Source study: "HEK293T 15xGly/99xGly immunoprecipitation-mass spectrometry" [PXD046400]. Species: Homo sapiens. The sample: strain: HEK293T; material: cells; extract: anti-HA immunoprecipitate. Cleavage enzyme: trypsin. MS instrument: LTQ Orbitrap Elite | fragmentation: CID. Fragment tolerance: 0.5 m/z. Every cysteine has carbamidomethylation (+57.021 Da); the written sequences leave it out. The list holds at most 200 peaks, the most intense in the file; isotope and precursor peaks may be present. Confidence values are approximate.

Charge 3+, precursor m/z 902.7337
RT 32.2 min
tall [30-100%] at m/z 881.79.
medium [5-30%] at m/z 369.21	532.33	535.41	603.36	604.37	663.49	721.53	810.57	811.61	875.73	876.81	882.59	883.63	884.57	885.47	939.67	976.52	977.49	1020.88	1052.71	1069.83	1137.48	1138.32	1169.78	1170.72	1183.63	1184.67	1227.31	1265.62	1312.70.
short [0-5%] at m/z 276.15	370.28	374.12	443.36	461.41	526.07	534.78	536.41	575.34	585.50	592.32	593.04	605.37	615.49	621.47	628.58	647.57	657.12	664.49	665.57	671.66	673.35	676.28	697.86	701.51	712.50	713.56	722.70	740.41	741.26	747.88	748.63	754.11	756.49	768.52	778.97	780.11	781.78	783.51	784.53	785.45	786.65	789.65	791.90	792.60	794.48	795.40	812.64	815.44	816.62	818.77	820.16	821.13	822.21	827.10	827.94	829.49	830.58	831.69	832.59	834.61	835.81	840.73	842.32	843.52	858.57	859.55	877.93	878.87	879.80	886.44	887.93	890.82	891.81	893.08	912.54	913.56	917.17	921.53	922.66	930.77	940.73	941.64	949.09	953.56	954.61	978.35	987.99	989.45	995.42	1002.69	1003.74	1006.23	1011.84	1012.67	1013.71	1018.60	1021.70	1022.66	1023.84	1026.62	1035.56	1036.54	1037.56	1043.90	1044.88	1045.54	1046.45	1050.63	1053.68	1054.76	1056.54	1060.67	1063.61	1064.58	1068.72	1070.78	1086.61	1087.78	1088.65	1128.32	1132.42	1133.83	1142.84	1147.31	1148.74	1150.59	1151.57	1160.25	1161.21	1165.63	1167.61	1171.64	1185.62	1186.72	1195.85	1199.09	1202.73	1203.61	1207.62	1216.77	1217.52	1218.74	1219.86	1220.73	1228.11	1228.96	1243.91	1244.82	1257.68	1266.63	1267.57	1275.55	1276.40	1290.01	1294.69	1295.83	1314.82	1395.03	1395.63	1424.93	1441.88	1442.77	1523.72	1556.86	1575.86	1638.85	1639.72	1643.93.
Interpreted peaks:
y4 535.41
y5 +Q 663.49
y6 +F 810.57
y7 +E 939.67
y8 +E 1068.72
y9 +D 1183.63
y10 +E 1312.70
y11^2+ +E 721.53
y12^2+ +D 778.97
y17^2+ 1052.71
y19^2+ +YA 1169.78
y20^2+ +D 1227.31
b3 +RPD 369.21
b4 +Y 532.33
b5 +A 603.36
b8 +PM[+15.9949]E 976.52
b9 +S 1063.61
b10 +S 1150.59
b11 +D 1265.62
b13 +EE 1523.72
b18^2+ 1086.61
y8-18 1050.63
y10-18 1294.69
b9-18 1045.54
b15-18^2+ or b15-17^2+ 875.73
b3 iso1 370.28
y4 iso1 536.41
b5 iso1 604.37
y5 iso1 664.49
y6 iso1 811.61
y7 iso1 940.73
b9 iso1 1064.58
b10 iso1 1151.57
y9 iso1 1184.67
y10-18 iso1 1295.83
Peptide: RPDYAPM[+15.9949]ESSDEEDEEFQFIKK (very strong, 99%)
Mods: oxidation on M7
Molecular formula: C117H172N28O44S
Mass error: -0.4 ppm
Intensity explained: 30%
Taxon: Homo sapiens